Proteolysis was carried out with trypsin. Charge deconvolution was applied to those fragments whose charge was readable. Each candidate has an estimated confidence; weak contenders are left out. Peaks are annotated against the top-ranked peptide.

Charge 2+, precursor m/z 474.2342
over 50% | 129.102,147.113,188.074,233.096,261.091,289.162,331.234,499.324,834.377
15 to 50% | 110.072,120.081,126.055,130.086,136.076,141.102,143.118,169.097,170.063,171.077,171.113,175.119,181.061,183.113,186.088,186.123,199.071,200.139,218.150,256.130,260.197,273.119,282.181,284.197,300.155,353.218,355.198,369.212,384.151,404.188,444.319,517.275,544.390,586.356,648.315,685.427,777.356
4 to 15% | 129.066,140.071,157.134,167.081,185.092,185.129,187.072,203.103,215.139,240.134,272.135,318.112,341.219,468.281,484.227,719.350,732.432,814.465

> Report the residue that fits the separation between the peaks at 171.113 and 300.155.
Here the gap is 129.042, a match for glutamate (E) with its residue mass of 129.043.

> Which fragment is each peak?
y1 +R at 175.119, y2 +N at 289.162, y3 +D at 404.188, y4 +L at 517.275, y5 +M at 648.315, y6 +E at 777.356, y7 +G at 834.377, b2 +IG at 171.113, b3 +E at 300.155, y2-NH3 at 272.135, a2 at 143.118, internal-GEM at 318.112

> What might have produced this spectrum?
1) IGEMLDNR | 0.99

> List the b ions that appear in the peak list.
b2 and b3.

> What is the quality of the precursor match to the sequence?
Referenced to the computed m/z of 474.2344, the error is -0.4 ppm.